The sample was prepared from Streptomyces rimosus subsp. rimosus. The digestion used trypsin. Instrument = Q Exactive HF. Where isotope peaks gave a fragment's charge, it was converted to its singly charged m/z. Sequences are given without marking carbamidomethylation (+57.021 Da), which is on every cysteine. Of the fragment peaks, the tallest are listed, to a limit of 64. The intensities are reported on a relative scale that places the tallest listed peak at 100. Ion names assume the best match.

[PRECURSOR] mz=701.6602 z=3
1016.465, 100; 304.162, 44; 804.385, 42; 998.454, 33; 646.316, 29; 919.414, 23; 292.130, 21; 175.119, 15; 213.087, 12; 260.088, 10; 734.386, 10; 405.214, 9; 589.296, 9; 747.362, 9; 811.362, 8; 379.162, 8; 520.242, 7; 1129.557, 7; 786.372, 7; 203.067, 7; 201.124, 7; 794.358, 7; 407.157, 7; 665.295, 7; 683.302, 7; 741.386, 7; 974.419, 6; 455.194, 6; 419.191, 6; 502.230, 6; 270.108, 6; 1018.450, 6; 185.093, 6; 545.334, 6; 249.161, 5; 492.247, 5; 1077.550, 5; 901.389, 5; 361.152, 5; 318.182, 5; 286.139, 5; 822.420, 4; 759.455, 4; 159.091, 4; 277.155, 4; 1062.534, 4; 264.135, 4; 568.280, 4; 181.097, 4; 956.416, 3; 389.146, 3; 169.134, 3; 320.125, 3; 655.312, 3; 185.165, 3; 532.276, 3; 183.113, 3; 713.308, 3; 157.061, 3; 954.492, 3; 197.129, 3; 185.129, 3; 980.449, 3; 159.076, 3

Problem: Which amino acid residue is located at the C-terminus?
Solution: R, arginine.

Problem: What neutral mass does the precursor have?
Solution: Using (m/z − 1.00728) × 3, the mass is 2101.959 Da.

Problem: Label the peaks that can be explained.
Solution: y1 = 175.119, y2 = 304.162, y3 = 419.191, y4 = 532.276, y5 = 589.296, y6 = 646.316, y7 = 747.362, y8 = 804.385, y9 = 919.414, y10 = 1016.465, y11 = 1129.557, b2 = 203.067, b3 = 260.088, b4 = 407.157, b5 = 520.242, b6 = 683.302, b7 = 811.362, b8 = 974.419, y8-H2O = 786.372, y10-H2O = 998.454, b4-H2O = 389.146, b5-H2O = 502.230, b6-H2O = 665.295, b8-H2O = 956.416, a4 = 379.162, a5 = 492.247, a6 = 655.312, internal GT = 159.076, internal PD-CO = 185.093, internal PD = 213.087, internal LY-CO = 249.161, internal YQ-CO = 264.135, internal PDG = 270.108, internal LY = 277.155, internal GLD = 286.139, internal YQ = 292.130, internal GFL = 318.182, internal DGF = 320.125, internal LYQ = 405.214, internal YQY = 455.194, internal LYQY = 568.280

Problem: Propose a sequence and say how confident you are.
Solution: SDGFLYQYLPDGTGGLDER (confidence 0.99)

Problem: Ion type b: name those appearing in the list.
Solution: b2, b3, b4, b5, b6, b7 and b8.